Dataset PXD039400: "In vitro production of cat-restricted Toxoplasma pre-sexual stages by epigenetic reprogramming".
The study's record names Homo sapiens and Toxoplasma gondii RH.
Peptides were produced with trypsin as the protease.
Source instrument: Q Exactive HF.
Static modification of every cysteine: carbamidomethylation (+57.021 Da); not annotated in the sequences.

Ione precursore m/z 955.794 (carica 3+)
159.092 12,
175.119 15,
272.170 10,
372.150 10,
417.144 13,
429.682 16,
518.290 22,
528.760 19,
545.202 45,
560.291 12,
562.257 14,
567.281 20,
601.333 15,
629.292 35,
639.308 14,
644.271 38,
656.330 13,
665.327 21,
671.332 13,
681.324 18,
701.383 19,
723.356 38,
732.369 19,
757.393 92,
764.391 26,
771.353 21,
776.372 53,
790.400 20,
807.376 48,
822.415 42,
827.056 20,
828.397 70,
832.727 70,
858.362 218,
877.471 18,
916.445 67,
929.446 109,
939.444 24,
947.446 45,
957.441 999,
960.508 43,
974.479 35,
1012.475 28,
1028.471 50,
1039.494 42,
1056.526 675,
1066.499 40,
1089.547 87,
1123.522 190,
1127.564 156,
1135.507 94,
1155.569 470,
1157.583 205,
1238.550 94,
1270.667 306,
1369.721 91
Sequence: RVEEDNDVVVWAEGNEM[+15.9949]IVM[+15.9949]GATAAK
Match confidence: 90%
Modifications: oxidation on M17 and oxidation on M20
Monoisotopic mass: 2864.3321 Da
Intensity explained: 43%
Backbone bonds with an ion: 12 of 25
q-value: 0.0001
Protein's organism: Toxoplasma gondii
Measured neutral mass: 2864.360 Da
Order not shown by the fragments: R1-D5, N6-D7, A12-E13, G14-M17, G21-A22, T23-K26
Peak identities: 159.092 (immonium W) | 372.150 (int AEGN) | 429.682 (b7^2+) | 518.290 (y6) | 528.760 (b9^2+) | 601.333 (y7-CH4SO) | 629.292 (b5) | 665.327 (y7) | 671.332 (b11^2+) | 764.391 (y8) | 771.353 (b13^2+) | 858.362 (b7) | 877.471 (y9) | 957.441 (b8) | 1127.564 (a10) | 1155.569 (b10) | 1238.550 (b22^2+)